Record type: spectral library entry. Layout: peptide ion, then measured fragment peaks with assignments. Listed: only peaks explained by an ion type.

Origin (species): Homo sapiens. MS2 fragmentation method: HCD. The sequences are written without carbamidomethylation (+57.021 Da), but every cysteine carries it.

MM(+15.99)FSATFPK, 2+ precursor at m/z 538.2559
101.108 3 imm. K
104.053 46 imm. M
120.081 44 imm. F
129.102 32 y1-H2O
130.086 9 y1-NH3
147.113 27 y1
215.085 26 b2-CH4SO
226.155 18 y2-H2O
244.165 100 y2
279.083 37 b2
391.234 22 y3
426.150 8 b3
440.732 12 y8-CH4SO^2+
472.731 7 y8^2+
492.281 8 y4
506.255 14 prec-CH4SO^2+
563.320 12 y5
650.350 39 y6
768.339 8 b7-CH4SO
779.405 7 y7-H2O
797.419 93 y7
880.456 15 y8-CH4SO
944.460 14 y8
Confidence: fairly confident, 90%

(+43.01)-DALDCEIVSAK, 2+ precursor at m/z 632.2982
88.040 87 imm. D
101.107 6 imm. K
102.056 7 imm. E
129.103 51 y1-H2O
130.087 33 y1-NH3
133.044 8 imm. C(cam)
147.113 57 y1
201.123 11 y2-NH3
202.082 59 a2
218.150 33 y2
230.077 65 b2
290.082 9 int. CE
305.183 100 y3
343.163 9 b3
403.163 9 int. CEI
404.251 61 y4
405.108 34 int. DCE
517.336 26 y5
518.191 19 int. LDCE
628.365 9 y6-H2O
646.378 22 y6
806.408 42 y7
921.436 76 y8
1034.525 21 y9
Confidence: confident, 99%

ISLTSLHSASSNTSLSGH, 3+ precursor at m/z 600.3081
110.072 41 imm. H
156.078 64 y1
173.130 70 a2
183.112 8 b2-H2O
201.125 59 b2
213.100 22 y2
300.133 51 y3
500.248 20 y5
592.772 49 y12^2+
743.354 21 y15^2+
799.900 57 y16^2+
834.409 56 y17-H2O^2+
843.414 100 y17^2+
889.412 23 y9
1047.476 51 y11
1184.529 22 y12
Confidence: confident, 99%

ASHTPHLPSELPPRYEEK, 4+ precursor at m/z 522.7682
110.071 13 imm. H
129.102 12 y1-H2O
130.086 10 y1-NH3
136.075 7 imm. Y
147.112 11 y1
157.097 7 int. PS-CO
167.081 6 int. PS-H2O
185.092 10 int. PS
235.119 10 int. PH
239.113 6 int. HT
251.150 6 int. HL
258.145 14 y2-H2O
276.154 14 y2
296.123 17 int. PSE-H2O
307.144 7 b6-H2O^2+
314.134 37 int. PSE
316.150 68 b6^2+
363.685 6 b7-H2O^2+
372.692 29 b7^2+
397.183 19 b4
427.219 21 int. LPSE
448.897 73 y11^3+
459.737 15 y7^2+
473.224 7 int. HTPH
516.276 9 y8^2+
580.798 8 y9^2+
603.298 8 a6
613.280 13 b6-H2O
624.316 29 y10^2+
631.292 52 b6
643.318 7 int. PPRYE
663.838 6 y11-H2O^2+
672.842 100 y11^2+
716.380 7 a7
726.366 10 b7-H2O
729.378 8 y12^2+
744.372 13 b7
772.364 9 int. PPRYEE
821.412 12 y6
900.457 6 y7-H2O
918.465 78 y7
1031.555 11 y8
1160.592 7 y9
1247.627 8 y10
Confidence: confident, 99%